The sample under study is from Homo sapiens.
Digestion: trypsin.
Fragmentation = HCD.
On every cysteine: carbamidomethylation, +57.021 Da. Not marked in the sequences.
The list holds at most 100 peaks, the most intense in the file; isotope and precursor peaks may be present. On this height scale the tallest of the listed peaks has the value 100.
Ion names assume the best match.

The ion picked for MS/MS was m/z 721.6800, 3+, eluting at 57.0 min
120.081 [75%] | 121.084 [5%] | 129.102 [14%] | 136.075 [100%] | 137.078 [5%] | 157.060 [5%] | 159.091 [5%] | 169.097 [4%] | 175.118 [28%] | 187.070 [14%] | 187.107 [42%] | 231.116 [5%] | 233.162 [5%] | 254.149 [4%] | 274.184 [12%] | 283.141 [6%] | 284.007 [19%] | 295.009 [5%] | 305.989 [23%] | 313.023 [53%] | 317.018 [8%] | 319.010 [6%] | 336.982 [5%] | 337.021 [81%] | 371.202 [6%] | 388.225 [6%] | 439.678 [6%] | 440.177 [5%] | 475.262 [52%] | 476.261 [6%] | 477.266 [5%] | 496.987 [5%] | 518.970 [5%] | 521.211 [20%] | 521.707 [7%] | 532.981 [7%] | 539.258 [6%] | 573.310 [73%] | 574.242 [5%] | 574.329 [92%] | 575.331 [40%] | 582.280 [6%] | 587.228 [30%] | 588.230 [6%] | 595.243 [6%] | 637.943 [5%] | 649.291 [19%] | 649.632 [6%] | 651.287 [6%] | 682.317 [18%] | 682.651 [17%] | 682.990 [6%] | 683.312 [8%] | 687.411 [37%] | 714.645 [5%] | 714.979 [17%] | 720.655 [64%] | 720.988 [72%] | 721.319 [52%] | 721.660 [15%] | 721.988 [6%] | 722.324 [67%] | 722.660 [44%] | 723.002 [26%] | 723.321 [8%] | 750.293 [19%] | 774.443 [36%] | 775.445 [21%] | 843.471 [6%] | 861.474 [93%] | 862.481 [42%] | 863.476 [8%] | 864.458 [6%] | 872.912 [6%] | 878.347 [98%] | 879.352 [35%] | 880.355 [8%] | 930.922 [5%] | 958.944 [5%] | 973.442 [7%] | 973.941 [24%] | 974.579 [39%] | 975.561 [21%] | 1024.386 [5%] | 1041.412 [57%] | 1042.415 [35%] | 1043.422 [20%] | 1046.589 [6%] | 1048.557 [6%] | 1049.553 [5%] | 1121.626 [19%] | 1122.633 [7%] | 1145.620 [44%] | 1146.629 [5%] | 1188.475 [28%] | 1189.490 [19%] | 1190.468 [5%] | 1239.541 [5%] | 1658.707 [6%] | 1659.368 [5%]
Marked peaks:
  175.12 y1 +R
  274.18 y2 +V
  388.23 y3 +N
  475.26 y4 +S
  574.33 y5 +V
  687.41 y6 +L
  774.44 y7 +S
  861.47 y8 +S
  1121.63 y10 +FL
  371.20 y3-NH3
  843.47 y8-H2O
  1024.39 b8-H2O
  120.08 imm F
  136.08 imm Y
  121.08 imm F 13C
  137.08 imm Y 13C
  476.26 y4 13C
  575.33 y5 13C
  775.45 y7 13C
  862.48 y8 13C
  1122.63 y10 13C
ID: (+42.01)-DVSDEYQYFLSSLVSNVR (prob. 99%)
Modifications: acetylation on the N-terminus; Elemental formula: C96H143N23O34; Calculated mass: 2162.0168 Da; Explained intensity: 32%; Cleavages seen: 9 of 17; From protein: DNA-directed primase/polymerase protein (PRIMPOL, Q96LW4); Location: 319-336; Species: Homo sapiens; Precursor neutral mass: 2162.018 Da